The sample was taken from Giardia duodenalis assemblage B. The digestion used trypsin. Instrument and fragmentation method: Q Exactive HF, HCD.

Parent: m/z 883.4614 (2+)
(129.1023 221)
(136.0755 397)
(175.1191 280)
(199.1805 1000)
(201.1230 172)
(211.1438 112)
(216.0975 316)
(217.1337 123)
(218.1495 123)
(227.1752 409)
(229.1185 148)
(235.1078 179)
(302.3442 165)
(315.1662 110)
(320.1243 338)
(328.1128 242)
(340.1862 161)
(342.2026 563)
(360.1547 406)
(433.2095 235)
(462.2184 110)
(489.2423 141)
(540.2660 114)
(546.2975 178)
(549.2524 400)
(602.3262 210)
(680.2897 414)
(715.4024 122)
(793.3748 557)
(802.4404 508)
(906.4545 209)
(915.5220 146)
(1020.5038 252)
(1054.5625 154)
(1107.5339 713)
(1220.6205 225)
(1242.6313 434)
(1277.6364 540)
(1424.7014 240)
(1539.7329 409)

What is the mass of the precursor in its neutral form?
1764.908 Da [(m/z − 1.00728) × 2].

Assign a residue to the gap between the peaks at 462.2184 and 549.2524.
Difference 87.0340, in line with serine (S) (residue mass 87.0320).

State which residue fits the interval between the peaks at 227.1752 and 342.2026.
The observed gap, 115.0274, agrees with the residue mass of aspartate (D), 115.0269.

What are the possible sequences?
  LIDFGLSNILMSDEAK	probable

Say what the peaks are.
218.15 y2, 462.22 y4, 549.25 y5, 680.29 y6, 793.37 y7, 906.45 y8, 1020.50 y9, 1107.53 y10, 1220.62 y11, 1277.64 y12, 1424.70 y13, 1539.73 y14, 227.18 b2, 342.20 b3, 546.30 b5, 129.10 y1-H2O, 201.12 y2-NH3, 199.18 a2, 229.12 internal-ID, 315.17 internal-LSN, 320.12 internal-DFG, 433.21 internal-IDFG